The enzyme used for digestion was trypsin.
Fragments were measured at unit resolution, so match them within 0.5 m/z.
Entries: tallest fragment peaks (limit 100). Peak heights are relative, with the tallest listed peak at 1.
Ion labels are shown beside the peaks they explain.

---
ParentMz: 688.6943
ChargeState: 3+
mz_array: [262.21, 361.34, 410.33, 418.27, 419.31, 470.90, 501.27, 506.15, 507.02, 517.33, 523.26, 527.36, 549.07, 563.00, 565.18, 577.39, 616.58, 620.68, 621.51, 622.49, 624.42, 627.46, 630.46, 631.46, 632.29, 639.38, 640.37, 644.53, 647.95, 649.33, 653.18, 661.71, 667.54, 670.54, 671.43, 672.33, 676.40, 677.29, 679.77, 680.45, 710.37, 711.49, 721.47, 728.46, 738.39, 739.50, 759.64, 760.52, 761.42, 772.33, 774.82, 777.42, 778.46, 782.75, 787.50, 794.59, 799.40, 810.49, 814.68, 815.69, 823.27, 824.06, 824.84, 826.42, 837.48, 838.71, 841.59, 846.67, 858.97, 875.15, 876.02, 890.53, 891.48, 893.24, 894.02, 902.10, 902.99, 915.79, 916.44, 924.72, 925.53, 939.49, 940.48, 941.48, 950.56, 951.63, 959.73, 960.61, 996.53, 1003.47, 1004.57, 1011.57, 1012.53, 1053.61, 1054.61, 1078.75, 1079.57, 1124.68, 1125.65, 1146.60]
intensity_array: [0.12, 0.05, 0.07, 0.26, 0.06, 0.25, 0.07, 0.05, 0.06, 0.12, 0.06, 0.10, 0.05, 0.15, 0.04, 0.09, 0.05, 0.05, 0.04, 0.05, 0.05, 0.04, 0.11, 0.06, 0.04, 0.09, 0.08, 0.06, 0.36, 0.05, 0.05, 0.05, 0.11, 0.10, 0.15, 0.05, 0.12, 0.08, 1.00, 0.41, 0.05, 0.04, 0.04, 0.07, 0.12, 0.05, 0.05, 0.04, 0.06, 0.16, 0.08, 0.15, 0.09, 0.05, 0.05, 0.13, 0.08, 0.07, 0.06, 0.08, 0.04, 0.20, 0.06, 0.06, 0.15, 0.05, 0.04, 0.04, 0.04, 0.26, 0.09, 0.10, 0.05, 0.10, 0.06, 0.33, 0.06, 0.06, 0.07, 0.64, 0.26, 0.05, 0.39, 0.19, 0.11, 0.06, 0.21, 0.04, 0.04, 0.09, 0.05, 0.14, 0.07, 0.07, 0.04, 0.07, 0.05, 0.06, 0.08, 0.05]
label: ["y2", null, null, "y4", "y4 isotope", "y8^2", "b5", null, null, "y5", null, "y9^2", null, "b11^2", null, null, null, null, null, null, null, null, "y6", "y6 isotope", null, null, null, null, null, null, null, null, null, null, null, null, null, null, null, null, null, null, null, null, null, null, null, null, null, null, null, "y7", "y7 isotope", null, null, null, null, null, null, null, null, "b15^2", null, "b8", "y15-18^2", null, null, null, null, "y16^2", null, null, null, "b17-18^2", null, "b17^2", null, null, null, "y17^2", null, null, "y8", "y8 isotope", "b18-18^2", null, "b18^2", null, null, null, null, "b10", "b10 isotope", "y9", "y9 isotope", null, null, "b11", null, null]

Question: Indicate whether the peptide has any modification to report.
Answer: Yes. The peptide carries the following: oxidation on M13.

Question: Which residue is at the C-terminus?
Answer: K, that is, lysine.

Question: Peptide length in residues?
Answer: 19 residues long.

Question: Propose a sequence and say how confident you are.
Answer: SEVGKPIDGQIYM[+15.9949]LVGVDK - high, 99%

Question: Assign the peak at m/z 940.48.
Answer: The peak at m/z 940.48 comes from y8, that is, the last 8 residues (YMLVGVDK), charge 1+.

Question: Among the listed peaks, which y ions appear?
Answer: y2, y4, y5, y6, y7, y8, y9, y16 and y17.

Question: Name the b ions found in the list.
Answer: b5, b8, b10, b11, b15, b17 and b18.

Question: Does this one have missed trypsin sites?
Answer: None were missed.